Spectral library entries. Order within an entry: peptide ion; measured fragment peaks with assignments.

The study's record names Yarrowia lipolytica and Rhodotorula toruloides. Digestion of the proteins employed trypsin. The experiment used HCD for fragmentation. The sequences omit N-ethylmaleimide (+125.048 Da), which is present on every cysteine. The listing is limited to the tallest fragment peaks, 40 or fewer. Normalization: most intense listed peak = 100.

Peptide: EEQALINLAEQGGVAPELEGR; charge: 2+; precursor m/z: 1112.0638
178.3094	19	?
178.3292	19	?
232.1398	24	y2
361.1813	9	y3
369.1400	27	b3-H2O
387.1492	12	b3
440.1769	26	b4-H2O
458.1862	27	b4
474.2653	11	y4
526.2393	9	?
543.2670	10	?
553.2610	24	b5-H2O
571.2704	31	b5
666.3428	15	b6-H2O
684.3559	17	b6
700.3618	100	y6
771.3983	71	y7
781.3777	11	b7-NH3
798.4005	12	b7
870.4599	7	y8
893.4694	11	b8-H2O
894.4488	9	b8-NH3
911.4780	22	b8
927.4819	17	y9
965.4880	8	b9-NH3
982.5011	7	?
984.5056	57	y10
993.4490	7	?
1015.2259	7	?
1084.5536	33	?
1095.5380	8	y11-NH3
1241.6121	64	y12
1312.6461	94	y13
1313.6267	8	?
1353.6591	8	b13
1425.7245	34	y14
1522.7631	8	y15-NH3
1539.7736	94	y15
1652.8590	27	y16
1765.9083	10	?
Assignment confidence: firm, 99%

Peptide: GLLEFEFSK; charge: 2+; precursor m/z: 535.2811
120.0798	2	F immonium
129.1011	2	y1-H2O
138.0536	1	?
143.1167	69	a2
143.1297	2	?
147.1117	4	y1
171.1116	25	b2
199.1794	2	LL-CO internal
215.1379	14	LE-CO internal
227.1743	1	LL internal
234.1436	9	y2
239.1741	6	?
243.1327	23	LE internal
277.1172	4	EF internal
284.1956	14	b3
300.1542	2	?
381.2122	16	y3
385.2425	3	a4
388.1477	2	EFE-H2O internal
390.1984	2	LEF internal
406.1605	3	EFE internal
413.2388	4	b4
424.1844	2	FEF internal
441.2226	2	y7-H2O++
441.7039	2	?
450.2281	22	y7++
492.2445	2	y4-H2O
510.2546	11	y4
517.2239	4	?
519.2427	2	LEFE internal
526.2751	6	prec-H2O++
639.3151	2	y5-H2O
657.3228	80	y5
666.3143	1	?
768.3552	13	y6-H2O
786.3655	96	y6
851.5005	2	?
863.4287	2	?
881.4373	2	y7-H2O
899.4484	100	y7
Assignment confidence: firm, 99%

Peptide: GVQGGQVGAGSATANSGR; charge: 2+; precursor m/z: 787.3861
129.1008	8	a2
157.0961	5	b2
178.3116	6	?
178.3273	4	?
225.4398	3	?
243.1076	5	QGG internal
259.3742	3	?
285.1545	6	b3
300.9344	3	?
342.1740	6	b4
354.1375	6	?
371.1665	5	QGGQ internal
399.1984	5	b5
411.1590	4	?
433.2126	6	y4
436.7427	3	?
453.2078	5	?
493.2033	4	?
504.2510	4	y5
510.2279	8	b6-NH3
527.2550	6	b6
605.2995	8	y6
608.3191	4	b7-H2O
626.3235	9	b7
676.3360	5	y7
700.3337	7	y16-H2O++
709.3340	7	y16++
754.3884	4	b9
763.3724	9	y8
820.3872	36	y9
891.4293	16	y10
948.4456	100	y11
948.6161	3	?
980.8271	3	?
1047.5127	36	y12
1137.5029	4	?
1175.5763	9	y13
1232.5885	11	y14
1289.6145	32	y15
1400.6559	4	y16-NH3
Assignment confidence: firm, 99%

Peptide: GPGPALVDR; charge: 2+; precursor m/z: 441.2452
110.0705	3	?
120.0798	4	?
127.0857	49	a2
136.0747	7	?
141.1011	3	PA-CO internal
155.0805	30	b2
169.0959	4	PA internal
175.1180	19	y1
178.3238	6	?
194.0913	4	b3-H2O
212.1020	14	b3
226.1174	6	GPA internal
249.1584	4	?
290.1447	5	y2
311.2060	3	?
335.6969	49	y6++
348.5165	2	?
348.8512	6	?
364.2077	8	y7++
380.1919	3	b5
389.2137	18	y3
396.2289	2	?
396.7301	3	?
412.7345	24	y8++
417.7260	7	?
423.7270	13	?
432.2397	76	prec-H2O++
454.2445	3	?
465.2790	2	?
502.2979	25	y4
522.2719	6	?
522.7736	17	?
573.3350	27	y5
603.8065	2	?
604.3052	15	?
647.3256	3	?
670.3875	39	y6
710.3815	3	y7-NH3
727.4094	100	y7
794.4166	5	?
Assignment confidence: firm, 99%